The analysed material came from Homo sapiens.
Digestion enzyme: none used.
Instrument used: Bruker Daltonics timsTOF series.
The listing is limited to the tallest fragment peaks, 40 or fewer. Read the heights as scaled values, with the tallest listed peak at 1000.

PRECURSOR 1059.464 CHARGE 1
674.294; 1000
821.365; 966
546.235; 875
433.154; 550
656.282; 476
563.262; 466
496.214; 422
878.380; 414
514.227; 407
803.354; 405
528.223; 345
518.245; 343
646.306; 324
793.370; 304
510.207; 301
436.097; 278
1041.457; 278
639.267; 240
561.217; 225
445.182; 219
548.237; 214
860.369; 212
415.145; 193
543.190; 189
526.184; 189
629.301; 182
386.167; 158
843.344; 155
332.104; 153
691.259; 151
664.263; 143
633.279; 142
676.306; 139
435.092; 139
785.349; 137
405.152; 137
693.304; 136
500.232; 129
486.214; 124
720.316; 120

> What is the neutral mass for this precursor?
1058.457 Da, obtained as 1 × (m/z − 1.00728).

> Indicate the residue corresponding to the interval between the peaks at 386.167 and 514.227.
Delta = 128.060; match: glutamine (Q) (residue mass 128.059).

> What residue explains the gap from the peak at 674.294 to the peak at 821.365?
A residue mass of 147.068, that of phenylalanine (F), matches the observed gap of 147.071.

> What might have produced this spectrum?
1. TSDELQFGY [confident]

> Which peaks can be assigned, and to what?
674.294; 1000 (b6)
821.365; 966 (b7)
546.235; 875 (b5)
433.154; 550 (b4)
656.282; 476 (b6-H2O)
563.262; 466 (none)
496.214; 422 (y4-H2O)
878.380; 414 (b8)
514.227; 407 (y4)
803.354; 405 (b7-H2O)
528.223; 345 (b5-H2O)
518.245; 343 (a5)
646.306; 324 (a6)
793.370; 304 (a7)
510.207; 301 (none)
436.097; 278 (none)
1041.457; 278 (parent-H2O)
639.267; 240 (none)
561.217; 225 (none)
445.182; 219 (none)
548.237; 214 (none)
860.369; 212 (b8-H2O)
415.145; 193 (b4-H2O)
543.190; 189 (none)
526.184; 189 (none)
629.301; 182 (none)
386.167; 158 (y3)
843.344; 155 (none)
332.104; 153 (SDE internal)
691.259; 151 (none)
664.263; 143 (none)
633.279; 142 (none)
676.306; 139 (none)
435.092; 139 (none)
785.349; 137 (none)
405.152; 137 (a4)
693.304; 136 (none)
500.232; 129 (none)
486.214; 124 (DELQ internal)
720.316; 120 (none)

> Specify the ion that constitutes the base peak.
The peak at m/z 674.294 is the ion b6, which here means the first 6 residues (TSDELQ), charge 1+.

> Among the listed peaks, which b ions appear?
b4, b5, b6, b7 and b8.

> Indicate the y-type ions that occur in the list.
y3 and y4.

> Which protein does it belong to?
Exostosin-2 (EXT2, Q93063), residues 545 to 553.